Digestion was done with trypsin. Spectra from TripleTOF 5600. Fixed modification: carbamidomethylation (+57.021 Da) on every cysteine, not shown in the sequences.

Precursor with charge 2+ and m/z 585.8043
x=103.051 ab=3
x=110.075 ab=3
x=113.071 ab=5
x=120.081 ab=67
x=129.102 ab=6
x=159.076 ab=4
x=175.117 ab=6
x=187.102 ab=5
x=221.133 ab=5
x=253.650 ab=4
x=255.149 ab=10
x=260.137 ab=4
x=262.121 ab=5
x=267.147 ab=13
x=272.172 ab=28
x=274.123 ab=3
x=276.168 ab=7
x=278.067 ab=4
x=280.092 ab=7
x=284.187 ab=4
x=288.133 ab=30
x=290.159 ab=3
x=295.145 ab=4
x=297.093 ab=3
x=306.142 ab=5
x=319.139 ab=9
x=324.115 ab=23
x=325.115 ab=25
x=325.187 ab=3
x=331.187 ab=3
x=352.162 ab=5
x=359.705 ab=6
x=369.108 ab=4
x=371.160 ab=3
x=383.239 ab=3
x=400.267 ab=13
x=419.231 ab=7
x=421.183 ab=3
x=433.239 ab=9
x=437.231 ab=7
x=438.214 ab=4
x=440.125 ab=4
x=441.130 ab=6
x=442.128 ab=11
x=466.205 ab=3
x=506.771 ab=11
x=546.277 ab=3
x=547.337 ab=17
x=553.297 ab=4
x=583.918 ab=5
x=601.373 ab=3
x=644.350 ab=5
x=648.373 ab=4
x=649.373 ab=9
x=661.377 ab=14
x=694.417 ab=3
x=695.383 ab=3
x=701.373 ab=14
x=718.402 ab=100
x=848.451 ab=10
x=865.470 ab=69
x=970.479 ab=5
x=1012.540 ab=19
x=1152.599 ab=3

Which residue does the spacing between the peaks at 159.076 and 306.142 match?
The distance between the peaks is 147.066, which fits the residue mass of phenylalanine (F), 147.068.

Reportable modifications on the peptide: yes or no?
None.

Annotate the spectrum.
* 175.117 = y1 +R
* 272.172 = y2 +P
* 400.267 = y3 +K
* 547.337 = y4 +F
* 661.377 = y5 +N
* 718.402 = y6 +G
* 359.705 = y6(2+)
* 865.470 = y7 +F
* 433.239 = y7(2+)
* 1012.540 = y8 +F
* 506.771 = y8(2+)
* 159.076 = b2 +GT
* 306.142 = b3 +F
* 255.149 = y2-17
* 383.239 = y3-17
* 644.350 = y5-17
* 701.373 = y6-17
* 848.451 = y7-17
* 288.133 = b3-18
* 262.121 = internal NF
* 267.147 = internal FF-28
* 295.145 = internal FF
* 319.139 = internal FGN
* 120.081 = imm F

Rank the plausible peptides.
GTFFGNFKPR [confident]